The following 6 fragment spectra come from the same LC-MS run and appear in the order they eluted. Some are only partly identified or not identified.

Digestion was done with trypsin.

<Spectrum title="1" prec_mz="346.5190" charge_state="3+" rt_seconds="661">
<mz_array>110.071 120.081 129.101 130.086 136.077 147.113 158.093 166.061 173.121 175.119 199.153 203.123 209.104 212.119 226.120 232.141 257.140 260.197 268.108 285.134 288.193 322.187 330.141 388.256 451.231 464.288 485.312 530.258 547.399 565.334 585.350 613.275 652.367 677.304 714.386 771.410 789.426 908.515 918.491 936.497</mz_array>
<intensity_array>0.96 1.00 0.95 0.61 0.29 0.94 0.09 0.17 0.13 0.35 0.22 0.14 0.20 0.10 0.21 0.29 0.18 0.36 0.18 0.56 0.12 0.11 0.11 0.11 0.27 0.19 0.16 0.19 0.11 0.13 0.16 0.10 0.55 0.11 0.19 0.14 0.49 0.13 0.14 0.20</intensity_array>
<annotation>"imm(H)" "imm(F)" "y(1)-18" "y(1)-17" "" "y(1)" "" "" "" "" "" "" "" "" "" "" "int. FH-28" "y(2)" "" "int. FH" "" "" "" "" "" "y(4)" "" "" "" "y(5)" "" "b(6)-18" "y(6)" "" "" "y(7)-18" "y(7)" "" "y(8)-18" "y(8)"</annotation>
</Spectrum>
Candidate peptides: {"TFHSTGFLK": "confident"}
Mods: none; Elemental formula: C49H72N12O13; Monoisotopic mass: 1036.5342 Da; Precursor mass error: +1.0 ppm; Bond coverage: 7 of 8; Residues the ladder does not order: G6-F7

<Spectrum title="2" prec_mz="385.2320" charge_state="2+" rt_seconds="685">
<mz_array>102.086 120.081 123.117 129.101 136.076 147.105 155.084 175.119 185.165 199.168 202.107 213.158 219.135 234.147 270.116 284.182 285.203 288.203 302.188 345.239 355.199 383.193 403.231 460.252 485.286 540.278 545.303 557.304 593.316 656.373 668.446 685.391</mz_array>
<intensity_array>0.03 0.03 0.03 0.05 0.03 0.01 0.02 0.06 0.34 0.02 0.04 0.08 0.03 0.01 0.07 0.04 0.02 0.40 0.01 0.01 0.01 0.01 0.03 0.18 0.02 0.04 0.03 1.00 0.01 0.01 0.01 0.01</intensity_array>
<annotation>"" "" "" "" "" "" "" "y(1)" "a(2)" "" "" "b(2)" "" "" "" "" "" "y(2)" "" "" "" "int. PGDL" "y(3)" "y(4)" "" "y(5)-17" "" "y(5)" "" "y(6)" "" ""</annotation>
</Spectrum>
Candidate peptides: {"IVPGDLR": "fairly confident"}
Mods: none; Elemental formula: C34H60N10O10; Monoisotopic mass: 768.4494 Da; Precursor mass error: +0.1 ppm; Bond coverage: 6 of 6; Residues the ladder does not order: none

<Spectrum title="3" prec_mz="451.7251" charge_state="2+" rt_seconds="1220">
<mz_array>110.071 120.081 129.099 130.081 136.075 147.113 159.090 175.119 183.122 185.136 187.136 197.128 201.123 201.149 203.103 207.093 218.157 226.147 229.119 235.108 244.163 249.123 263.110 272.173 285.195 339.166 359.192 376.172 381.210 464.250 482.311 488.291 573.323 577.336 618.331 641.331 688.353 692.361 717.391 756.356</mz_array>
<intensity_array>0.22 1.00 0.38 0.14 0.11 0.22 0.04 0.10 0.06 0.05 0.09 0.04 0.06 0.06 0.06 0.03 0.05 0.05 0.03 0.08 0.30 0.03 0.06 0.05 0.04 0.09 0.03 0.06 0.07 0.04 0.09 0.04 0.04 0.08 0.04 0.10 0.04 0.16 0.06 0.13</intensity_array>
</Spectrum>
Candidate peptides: unknown

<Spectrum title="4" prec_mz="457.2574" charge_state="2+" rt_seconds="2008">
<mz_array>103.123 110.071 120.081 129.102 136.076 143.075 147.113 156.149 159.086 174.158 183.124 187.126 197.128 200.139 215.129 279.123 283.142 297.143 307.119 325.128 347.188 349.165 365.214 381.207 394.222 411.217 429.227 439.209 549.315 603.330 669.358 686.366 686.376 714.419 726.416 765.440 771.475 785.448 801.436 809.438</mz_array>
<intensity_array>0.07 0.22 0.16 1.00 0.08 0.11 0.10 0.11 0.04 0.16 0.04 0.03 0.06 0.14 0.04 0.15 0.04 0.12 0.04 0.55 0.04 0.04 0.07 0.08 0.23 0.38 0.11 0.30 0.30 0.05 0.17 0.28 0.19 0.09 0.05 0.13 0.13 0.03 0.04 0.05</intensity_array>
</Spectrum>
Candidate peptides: no peptide assigned

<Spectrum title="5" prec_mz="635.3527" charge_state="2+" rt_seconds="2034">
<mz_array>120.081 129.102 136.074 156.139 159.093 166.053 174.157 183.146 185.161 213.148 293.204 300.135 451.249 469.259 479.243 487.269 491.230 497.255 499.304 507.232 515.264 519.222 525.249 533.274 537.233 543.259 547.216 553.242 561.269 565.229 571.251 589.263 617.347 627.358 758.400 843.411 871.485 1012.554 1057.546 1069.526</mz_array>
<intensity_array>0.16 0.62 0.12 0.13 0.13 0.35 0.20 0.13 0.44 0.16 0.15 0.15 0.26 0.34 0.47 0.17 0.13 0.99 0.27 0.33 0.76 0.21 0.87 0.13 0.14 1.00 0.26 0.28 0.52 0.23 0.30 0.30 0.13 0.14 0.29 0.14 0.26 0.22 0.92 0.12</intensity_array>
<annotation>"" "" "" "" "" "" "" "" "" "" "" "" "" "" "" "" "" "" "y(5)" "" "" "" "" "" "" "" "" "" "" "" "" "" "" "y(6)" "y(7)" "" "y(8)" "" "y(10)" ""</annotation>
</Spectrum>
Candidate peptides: {"IVGELMQPGGLR": "fairly confident", "IVGELMQPAGVR": "doubtful"}
The fragments do not clearly separate these candidates.
Mods: none; Elemental formula: C55H96N16O16S; Monoisotopic mass: 1268.6911 Da; Precursor mass error: -0.2 ppm; Bond coverage: 5 of 11; Residues the ladder does not order: I1-V2, G3-E4, P8-R12

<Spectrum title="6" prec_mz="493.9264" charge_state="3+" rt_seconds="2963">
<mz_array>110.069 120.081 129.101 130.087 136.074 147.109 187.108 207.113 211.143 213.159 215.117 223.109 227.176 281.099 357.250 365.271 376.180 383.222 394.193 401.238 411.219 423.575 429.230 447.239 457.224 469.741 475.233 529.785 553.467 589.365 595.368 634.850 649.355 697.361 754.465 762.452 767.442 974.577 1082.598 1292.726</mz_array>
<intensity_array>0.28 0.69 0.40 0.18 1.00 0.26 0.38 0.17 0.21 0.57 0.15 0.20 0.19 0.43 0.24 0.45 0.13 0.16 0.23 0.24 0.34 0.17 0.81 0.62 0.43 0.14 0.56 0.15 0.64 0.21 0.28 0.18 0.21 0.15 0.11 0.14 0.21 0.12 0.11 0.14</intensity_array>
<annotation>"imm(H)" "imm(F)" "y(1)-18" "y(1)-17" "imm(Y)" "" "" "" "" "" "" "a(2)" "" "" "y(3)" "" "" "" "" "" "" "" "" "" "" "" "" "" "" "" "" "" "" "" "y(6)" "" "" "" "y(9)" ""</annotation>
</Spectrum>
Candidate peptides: {"YSFAEQLFHPLK": "leaning"}